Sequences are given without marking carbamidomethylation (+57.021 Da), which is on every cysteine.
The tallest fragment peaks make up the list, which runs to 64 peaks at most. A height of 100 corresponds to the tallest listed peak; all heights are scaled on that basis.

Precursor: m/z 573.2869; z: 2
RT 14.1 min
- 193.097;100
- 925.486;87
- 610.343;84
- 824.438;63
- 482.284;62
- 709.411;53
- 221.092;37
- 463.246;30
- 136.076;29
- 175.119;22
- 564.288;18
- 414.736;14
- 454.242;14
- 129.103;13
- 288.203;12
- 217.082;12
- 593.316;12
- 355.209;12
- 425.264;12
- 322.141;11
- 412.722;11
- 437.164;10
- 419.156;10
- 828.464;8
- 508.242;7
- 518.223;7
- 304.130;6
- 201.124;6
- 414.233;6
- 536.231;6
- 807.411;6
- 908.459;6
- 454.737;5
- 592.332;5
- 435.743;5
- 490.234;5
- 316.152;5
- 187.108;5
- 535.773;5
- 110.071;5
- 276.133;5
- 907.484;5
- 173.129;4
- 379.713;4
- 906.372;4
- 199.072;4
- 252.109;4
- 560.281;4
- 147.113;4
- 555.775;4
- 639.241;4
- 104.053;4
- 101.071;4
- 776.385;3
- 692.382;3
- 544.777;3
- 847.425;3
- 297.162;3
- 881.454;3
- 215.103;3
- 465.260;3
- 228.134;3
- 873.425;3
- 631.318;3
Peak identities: y1+ 175.119, y2+ 288.203, y3+ 425.264, y4+ 482.284, y5+ 610.343, y6+ 709.411, y6++ 355.209, y7+ 824.438, y7++ 412.722, y8+ 925.486, y8++ 463.246, y9++ 544.777, b2+ 221.092, b3+ 322.141, b4+ 437.164, b5+ 536.231, y4-NH3+ 465.260, y5-NH3+ 593.316, y5-NH3++ 297.162, y6-NH3+ 692.382, y7-NH3+ 807.411, y8-NH3+ 908.459, y8-H2O++ 454.242, y8-NH3++ 454.737, y9-H2O++ 535.773, b3-H2O+ 304.130, b4-H2O+ 419.156, b5-H2O+ 518.223, a2+ 193.097, a5+ 508.242, precursor-H2O++ 564.288, internal DV-CO 187.108, internal TD-H2O 199.072, internal DV 215.103, internal TD 217.082, internal VQ 228.134, internal TDV 316.152, imm. Q 101.071, imm. H 110.071, imm. Y 136.076
Plausible peptides: {"GYTDVQGHLR": "99%"}
Mods: none; Molecular formula: C49H76N16O16; Monoisotopic mass: 1144.5625 Da; Error: -2.9 ppm; Explained intensity: 86%; Source protein: Transcriptional regulator, TetR family (VC_1741, Q9KRA1); Location: 132-141; Species: Vibrio cholerae; Precursor neutral mass: 1144.559 Da; Stretches of unproven order: none

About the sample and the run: Origin (species): Vibrio cholerae O1 biovar El Tor str. N16961. Conditions of this sample: strain: N16961; material: membrane fraction; fraction: gel band 10. Enzyme: trypsin. The spectra were recorded on Orbitrap Fusion Lumos.